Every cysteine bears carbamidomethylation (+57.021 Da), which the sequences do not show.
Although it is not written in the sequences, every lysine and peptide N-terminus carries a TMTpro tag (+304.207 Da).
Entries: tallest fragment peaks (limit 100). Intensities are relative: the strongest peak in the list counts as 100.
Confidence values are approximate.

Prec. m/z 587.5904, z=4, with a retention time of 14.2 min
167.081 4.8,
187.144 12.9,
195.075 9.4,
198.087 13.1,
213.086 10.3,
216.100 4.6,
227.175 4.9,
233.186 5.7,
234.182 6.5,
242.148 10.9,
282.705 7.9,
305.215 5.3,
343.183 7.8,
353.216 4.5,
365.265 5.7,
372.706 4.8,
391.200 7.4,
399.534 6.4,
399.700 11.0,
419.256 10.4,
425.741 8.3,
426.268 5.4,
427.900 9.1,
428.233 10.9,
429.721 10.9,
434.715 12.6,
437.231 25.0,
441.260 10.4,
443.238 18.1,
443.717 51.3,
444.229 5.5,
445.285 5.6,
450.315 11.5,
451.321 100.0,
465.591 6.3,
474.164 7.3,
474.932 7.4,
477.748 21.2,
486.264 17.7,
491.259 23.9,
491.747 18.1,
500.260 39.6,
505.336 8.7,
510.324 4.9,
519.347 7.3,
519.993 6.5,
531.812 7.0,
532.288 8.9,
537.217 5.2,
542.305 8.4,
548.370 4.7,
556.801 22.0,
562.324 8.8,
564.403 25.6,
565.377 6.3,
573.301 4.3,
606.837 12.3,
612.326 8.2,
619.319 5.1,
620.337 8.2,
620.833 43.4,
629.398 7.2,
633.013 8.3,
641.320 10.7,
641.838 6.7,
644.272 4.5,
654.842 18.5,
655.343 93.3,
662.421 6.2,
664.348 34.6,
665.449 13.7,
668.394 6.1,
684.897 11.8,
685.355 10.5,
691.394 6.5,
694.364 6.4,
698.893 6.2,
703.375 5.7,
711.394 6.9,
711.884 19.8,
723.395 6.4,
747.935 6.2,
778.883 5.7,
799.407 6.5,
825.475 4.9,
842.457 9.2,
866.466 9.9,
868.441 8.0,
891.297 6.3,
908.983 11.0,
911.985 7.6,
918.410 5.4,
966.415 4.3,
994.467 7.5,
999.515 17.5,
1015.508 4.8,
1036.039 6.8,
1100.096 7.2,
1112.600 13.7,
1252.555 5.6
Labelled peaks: y1 451.321, b9-H2O²⁺ 655.343, b5²⁺ 443.717, b8²⁺ 620.833, b6²⁺ 500.260, b9²⁺ 664.348, y2 564.403, b6-H2O²⁺ 491.259, b7²⁺ 556.801, b10-H2O²⁺ 711.884, b6-NH3²⁺ 491.747, b6 999.515, y3 665.449, b7 1112.600, b5-H2O²⁺ 434.715, internal-LQ 242.148, b3 685.355, b1 419.256, b8-NH3²⁺ 612.326, y2²⁺ 282.705, b3²⁺ 343.183, b4-H2O²⁺ 391.200, b4 799.407, y5-H2O²⁺ 445.285, intact tag 305.215, internal-IL 227.175
Interpretation: NEHNSILQSLLETLK
Probability correct: 0.99
Not ruled out: none found
Formula: C91[13C]14H177N23[15N]4O32
Explained intensity: 50%
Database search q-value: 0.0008
Source protein: Kinesin light chain 1 (KLC1, Q07866)
Position in protein: 40-54
Protein's organism: Homo sapiens

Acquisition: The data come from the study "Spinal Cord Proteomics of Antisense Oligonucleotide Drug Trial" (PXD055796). Organism(s): Homo sapiens. enzyme=trypsin. Instrument used: Orbitrap Astral. Fragmentation used: HCD.